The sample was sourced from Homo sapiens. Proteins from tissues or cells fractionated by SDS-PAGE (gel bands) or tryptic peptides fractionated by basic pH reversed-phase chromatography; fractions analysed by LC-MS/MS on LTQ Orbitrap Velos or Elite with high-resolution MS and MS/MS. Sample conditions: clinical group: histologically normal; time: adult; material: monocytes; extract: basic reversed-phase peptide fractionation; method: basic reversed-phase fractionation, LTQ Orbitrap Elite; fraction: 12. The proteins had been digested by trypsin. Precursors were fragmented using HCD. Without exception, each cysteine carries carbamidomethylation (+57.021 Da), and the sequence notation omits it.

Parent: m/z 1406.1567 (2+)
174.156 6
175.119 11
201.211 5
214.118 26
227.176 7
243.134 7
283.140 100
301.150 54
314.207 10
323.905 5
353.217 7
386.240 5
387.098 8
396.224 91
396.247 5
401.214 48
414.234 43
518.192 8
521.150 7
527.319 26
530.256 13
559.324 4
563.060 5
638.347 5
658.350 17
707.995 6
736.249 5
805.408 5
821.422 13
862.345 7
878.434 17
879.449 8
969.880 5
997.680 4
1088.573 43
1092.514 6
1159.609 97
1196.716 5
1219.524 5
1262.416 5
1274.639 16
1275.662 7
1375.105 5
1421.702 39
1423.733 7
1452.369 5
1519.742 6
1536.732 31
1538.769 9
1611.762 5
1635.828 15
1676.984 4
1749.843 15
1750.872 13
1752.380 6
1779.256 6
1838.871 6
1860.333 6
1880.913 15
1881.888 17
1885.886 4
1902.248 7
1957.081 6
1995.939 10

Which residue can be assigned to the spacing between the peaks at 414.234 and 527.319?
The gap is 113.085, which matches leucine or isoleucine (L/I), residue mass 113.084.

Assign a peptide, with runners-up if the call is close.
(carb)-AVSIIECDMNVDFDAPLGYKEPER (confidence 99%)

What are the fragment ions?
y1 at 175.12; b2 at 214.12; internal II at 227.18; internal IE at 243.13; b3-H2O at 283.14; b3 at 301.15; internal SII at 314.21; a4 at 386.24; b4-H2O at 396.22; y3 at 401.21; b4 at 414.23; internal IECD at 518.19; internal CDMN at 521.15; b5 at 527.32; y4 at 530.26; internal PLGYK at 559.32; b6-H2O at 638.35; y5 at 658.35; y6 at 821.42; y7 at 878.43; y9 at 1088.57; y10 at 1159.61; y11 at 1274.64; y12 at 1421.70; y13 at 1536.73; y15 at 1749.84

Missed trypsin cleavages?
1, C-terminal to K20.

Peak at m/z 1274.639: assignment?
The peak at m/z 1274.639 is y11: the last 11 residues (DAPLGYKEPER), charge 1+.

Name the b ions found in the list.
b2, b3, b4 and b5.

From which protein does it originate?
Ubiquitin recognition factor in ER-associated degradation protein 1 (UFD1, Q92890), residues 179 to 202.